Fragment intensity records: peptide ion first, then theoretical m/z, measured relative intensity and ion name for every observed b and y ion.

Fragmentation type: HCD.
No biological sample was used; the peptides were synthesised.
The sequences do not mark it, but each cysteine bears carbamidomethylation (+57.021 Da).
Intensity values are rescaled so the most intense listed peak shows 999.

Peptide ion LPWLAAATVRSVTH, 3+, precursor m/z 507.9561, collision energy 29
156.077 416 y1
211.144 194 b2
257.124 111 y2
300.167 111 y5^2
397.223 222 b3
435.743 55 y8^2
471.262 250 y9^2
506.780 832 y10^2
510.307 55 b4
563.322 999 y11^2
599.326 28 y5
656.362 666 y12^2
683.896 28 b13^2
698.394 28 y6
704.888 194 y13^2
799.442 83 y7
870.479 83 y8
941.516 83 y9
1012.553 166 y10
1125.637 55 y11

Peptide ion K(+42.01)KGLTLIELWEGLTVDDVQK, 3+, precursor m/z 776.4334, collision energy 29
147.113 130 y1
275.171 120 y2
299.208 50 b2
374.240 100 y3
398.768 50 b7^2
402.709 30 y7^2
463.289 320 b8^2
489.267 180 y4
519.832 60 b9^2
570.361 40 b5
604.294 300 y5
612.871 130 b10^2
677.392 110 b11^2
683.445 260 b6
703.362 340 y6
705.903 120 b12^2
796.529 240 b7
804.410 669 y7
917.494 190 y8
925.572 490 b8
974.515 999 y9
1038.656 599 b9
1103.558 490 y10
1224.735 150 b10
1289.637 200 y11
1410.799 40 b12

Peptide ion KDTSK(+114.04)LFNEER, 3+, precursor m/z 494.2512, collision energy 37
175.119 260 y1
244.129 100 b2
304.162 380 y2
345.177 60 b3
432.209 80 b4
433.204 280 y3
547.247 899 y4
674.347 130 b5
694.315 999 y5
787.431 90 b6
807.400 390 y6
1049.537 20 y7

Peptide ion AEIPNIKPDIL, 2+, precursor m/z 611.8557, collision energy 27
132.102 80 y1
201.087 749 b2
245.186 30 y2
314.171 180 b3
455.274 999 y8^2
457.266 70 y4
511.816 230 y9^2
525.267 20 b5
585.361 110 y5
638.351 40 b6
698.445 50 y6
812.488 70 y7
909.540 929 y8
978.525 30 b9
1022.624 40 y9
1091.609 30 b10

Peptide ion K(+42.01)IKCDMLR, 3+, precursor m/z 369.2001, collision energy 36
175.119 999 y1
284.197 190 b2
288.203 799 y2
411.702 180 y6^2
419.243 829 y3
534.270 400 y4
572.323 40 b4
694.301 899 y5
822.396 130 y6

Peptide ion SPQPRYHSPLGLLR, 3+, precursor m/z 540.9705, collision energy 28
175.119 60 y1
185.092 110 b2
288.203 10 y2
313.151 40 b3
334.726 509 y6^2
378.242 140 y7^2
401.287 10 y3
433.717 310 b7^2
446.772 20 y8^2
458.309 250 y4
477.233 719 b8^2
525.759 40 b9^2
566.305 20 b5
571.393 140 y5
582.301 70 b10^2
606.354 30 y10^2
610.812 30 b11^2
654.880 999 y11^2
667.354 30 b12^2
668.445 829 y6
718.910 340 y12^2
723.896 20 b13^2
729.368 30 b6
755.477 180 y7
767.436 40 y13^2
866.427 150 b7
953.459 180 b8

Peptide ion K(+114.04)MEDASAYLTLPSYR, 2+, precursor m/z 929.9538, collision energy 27
175.119 40 y1
338.182 20 y2
374.186 170 b2
425.214 40 y3
503.228 170 b3
522.267 999 y4
618.255 110 b4
635.351 250 y5
689.292 170 b5
736.399 330 y6
776.324 110 b6
847.361 120 b7
849.483 290 y7
1010.425 130 b8
1012.546 290 y8
1083.583 220 y9
1123.509 140 b9
1170.615 360 y10
1224.557 90 b10
1241.652 200 y11
1337.641 230 b11
1356.679 240 y12
1485.722 380 y13
1616.762 70 y14

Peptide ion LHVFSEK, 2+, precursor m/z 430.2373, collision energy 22
147.113 100 y1
251.150 639 b2
276.155 10 y2
350.219 160 b3
363.187 60 y3
373.695 999 y6^2
497.287 10 b4
510.256 210 y4
609.324 939 y5
713.362 70 b6
746.383 90 y6

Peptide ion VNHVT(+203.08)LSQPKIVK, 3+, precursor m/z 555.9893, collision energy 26
147.113 300 y1
214.119 100 b2
246.181 310 y2
351.178 989 b3
359.265 120 y3
450.246 999 b4
584.413 659 y5
726.925 340 y11^2
799.504 519 y7
912.588 230 y8

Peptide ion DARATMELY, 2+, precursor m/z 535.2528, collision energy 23
182.081 839 y1
295.165 270 y2
343.172 10 b3
388.174 200 b7^2
414.210 10 b4
424.208 20 y3
444.716 220 b8^2
515.257 40 b5
555.248 10 y4
646.298 110 b6
775.340 899 b7
888.424 999 b8

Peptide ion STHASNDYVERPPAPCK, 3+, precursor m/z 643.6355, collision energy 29
147.113 338 y1
307.143 113 y2
326.146 516 b3
397.183 290 b4
404.196 467 y3
598.258 64 b6
608.811 306 y10^2
630.784 177 b11^2
669.339 387 y6
713.285 226 b7
723.346 64 y12^2
763.355 596 b14^2
766.862 660 y13^2
802.380 999 y14^2
825.440 113 y7
870.910 226 y15^2
876.348 97 b8
891.897 161 b16^2
954.483 242 y8
1053.551 177 y9
1216.614 64 y10

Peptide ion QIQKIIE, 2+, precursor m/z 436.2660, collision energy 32
148.060 999 y1
242.150 149 b2
261.145 563 y2
306.197 11 b5^2
498.303 85 b4
502.324 202 y4
611.388 170 b5
630.382 170 y5
743.466 21 y6

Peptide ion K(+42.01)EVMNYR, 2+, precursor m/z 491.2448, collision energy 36
175.119 210 y1
300.155 260 b2
338.182 100 y2
399.224 110 b3
452.225 170 y3
583.266 500 y4
682.334 999 y5
811.377 579 y6